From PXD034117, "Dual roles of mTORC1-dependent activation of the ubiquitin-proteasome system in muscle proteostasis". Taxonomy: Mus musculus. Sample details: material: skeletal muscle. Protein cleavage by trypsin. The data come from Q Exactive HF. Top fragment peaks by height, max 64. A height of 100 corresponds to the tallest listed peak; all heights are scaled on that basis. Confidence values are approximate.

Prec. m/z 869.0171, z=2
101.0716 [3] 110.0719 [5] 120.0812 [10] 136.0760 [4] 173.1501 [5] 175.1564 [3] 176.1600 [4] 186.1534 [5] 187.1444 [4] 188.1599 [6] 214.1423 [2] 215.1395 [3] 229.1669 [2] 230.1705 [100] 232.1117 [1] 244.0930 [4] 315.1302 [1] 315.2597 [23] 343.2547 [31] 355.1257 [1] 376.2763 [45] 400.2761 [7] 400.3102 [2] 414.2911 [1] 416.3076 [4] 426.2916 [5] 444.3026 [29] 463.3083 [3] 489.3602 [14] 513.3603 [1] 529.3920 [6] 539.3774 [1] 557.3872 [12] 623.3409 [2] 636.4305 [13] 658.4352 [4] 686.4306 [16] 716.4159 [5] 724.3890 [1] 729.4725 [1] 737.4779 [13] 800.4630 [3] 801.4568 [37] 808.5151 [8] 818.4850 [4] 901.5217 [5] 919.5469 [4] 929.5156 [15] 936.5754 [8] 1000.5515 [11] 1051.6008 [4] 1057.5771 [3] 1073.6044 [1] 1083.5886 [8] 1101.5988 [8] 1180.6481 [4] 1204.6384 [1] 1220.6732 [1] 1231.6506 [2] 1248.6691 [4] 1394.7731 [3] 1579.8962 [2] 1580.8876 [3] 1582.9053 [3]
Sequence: [+229.1629]-LTLEDQATFIK[+229.1629]
Match confidence: 0.99
Formula: C74[13C]8H135N15[15N]2O23
Calculated mass: 1736.0126 Da
Mass error: +4.1 ppm
Backbone bonds with an ion: 10 of 10
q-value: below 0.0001
Observed mass: 1736.020 Da
Peak annotations: {"230.1705": "cleaved tag", "376.2763": "y1", "801.4568": "b5", "343.2547": "b1", "444.3026": "b2", "315.2597": "a1", "686.4306": "b4", "929.5156": "b6", "489.3602": "y2", "636.4305": "y3", "737.4779": "y4", "557.3872": "b3", "1000.5515": "b7", "120.0812": "imm F", "808.5151": "y5", "1101.5988": "b8", "1083.5886": "b8-H2O", "936.5754": "y6", "529.3920": "a3", "901.5217": "a6", "426.2916": "b2-H2O", "416.3076": "a2", "1051.6008": "y7", "1180.6481": "y8", "919.5469": "y6-NH3", "244.0930": "int. DQ", "1248.6691": "b9", "658.4352": "a4", "187.1444": "int. TL-CO", "101.0716": "imm Q", "1394.7731": "y10", "215.1395": "int. TL", "1231.6506": "b9-NH3", "1220.6732": "a9", "1073.6044": "a8", "315.1302": "int. DQA", "539.3774": "b3-H2O"}